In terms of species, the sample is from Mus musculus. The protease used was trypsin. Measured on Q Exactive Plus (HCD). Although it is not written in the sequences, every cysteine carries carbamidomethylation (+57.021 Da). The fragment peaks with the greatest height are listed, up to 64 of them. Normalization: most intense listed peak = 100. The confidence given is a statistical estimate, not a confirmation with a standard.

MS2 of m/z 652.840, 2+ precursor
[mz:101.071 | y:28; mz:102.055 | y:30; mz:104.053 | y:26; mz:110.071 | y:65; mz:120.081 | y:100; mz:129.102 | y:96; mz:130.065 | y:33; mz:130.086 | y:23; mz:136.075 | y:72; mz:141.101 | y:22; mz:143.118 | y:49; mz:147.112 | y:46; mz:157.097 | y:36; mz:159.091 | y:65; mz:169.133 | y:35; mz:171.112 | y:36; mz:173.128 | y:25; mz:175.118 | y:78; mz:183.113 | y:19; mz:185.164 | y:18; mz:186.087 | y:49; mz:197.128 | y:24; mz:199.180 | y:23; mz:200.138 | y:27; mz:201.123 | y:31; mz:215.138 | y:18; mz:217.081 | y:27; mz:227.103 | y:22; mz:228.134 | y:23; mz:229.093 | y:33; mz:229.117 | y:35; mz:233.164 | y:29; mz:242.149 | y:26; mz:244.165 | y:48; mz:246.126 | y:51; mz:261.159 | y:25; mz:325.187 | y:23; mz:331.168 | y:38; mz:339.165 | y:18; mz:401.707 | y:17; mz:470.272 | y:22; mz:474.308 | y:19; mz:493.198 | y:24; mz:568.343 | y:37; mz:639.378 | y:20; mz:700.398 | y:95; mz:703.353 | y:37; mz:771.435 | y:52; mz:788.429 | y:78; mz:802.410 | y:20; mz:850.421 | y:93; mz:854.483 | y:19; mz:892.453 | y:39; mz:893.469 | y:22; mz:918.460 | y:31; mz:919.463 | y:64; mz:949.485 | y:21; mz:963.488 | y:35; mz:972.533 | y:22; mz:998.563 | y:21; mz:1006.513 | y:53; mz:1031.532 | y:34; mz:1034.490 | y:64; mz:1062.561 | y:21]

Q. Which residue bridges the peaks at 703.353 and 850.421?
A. The gap equals 147.068 and corresponds to phenylalanine (F), which has a residue mass of 147.068.

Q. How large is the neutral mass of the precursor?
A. Using (m/z − 1.00728) × 2, the mass is 1303.665 Da.

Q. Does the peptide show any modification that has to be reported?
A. No, nothing to report.

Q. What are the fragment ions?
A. y1 at 175.118; y6 at 703.353; y7 at 850.421; y8 at 949.485; y9 at 1006.513; b2 at 186.087; b4-NH3 at 339.165; imm(F) at 120.081

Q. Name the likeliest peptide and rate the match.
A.
  ANLGVFTVCAPR, probability 0.99

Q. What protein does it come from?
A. Structural maintenance of chromosomes flexible hinge domain-containing protein 1 (Smchd1, Q6P5D8), residues 1326 to 1337.